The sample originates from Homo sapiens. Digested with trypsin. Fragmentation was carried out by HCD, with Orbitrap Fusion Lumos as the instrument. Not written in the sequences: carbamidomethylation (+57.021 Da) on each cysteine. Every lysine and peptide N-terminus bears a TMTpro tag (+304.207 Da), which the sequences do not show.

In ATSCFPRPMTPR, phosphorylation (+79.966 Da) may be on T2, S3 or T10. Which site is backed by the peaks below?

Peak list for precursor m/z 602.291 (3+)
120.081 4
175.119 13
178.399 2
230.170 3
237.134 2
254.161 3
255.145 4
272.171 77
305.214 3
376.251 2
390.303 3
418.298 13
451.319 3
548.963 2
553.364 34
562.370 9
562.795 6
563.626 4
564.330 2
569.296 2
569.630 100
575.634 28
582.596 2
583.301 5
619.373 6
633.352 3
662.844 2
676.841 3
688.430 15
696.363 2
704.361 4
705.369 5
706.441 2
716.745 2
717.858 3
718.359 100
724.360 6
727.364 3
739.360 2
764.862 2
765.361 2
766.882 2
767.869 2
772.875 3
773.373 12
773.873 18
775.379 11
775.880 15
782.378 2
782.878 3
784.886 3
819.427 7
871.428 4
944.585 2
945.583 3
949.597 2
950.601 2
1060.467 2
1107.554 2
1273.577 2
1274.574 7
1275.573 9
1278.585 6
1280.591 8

It is T10, and not S3, that fits b7^2 at 562.795, b4 at 724.360 and b5 at 871.428. Ion(s) b7^2 at 562.795, b4 at 724.360 and b5 at 871.428: match for T10, no match for T2. With the modification at T10, the peptide reads ATSCFPRPMT(ph)PR.

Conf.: high, 99%
Marked peaks: 175.119 is y1, 272.171 is y2, 376.251 is b1, 564.330 is b3, 724.360 is b4, 871.428 is b5, 562.795 is b7^2, 676.841 is b9^2, 254.161 is y2-18, 255.145 is y2-17, 583.301 is y5-98, 1107.554 is b7-17, 718.359 is b10-98^2, 766.882 is b11-98^2, 696.363 is a4, 569.630 is precursor-98^3, 120.081 is immonium F, 305.214 is tag ion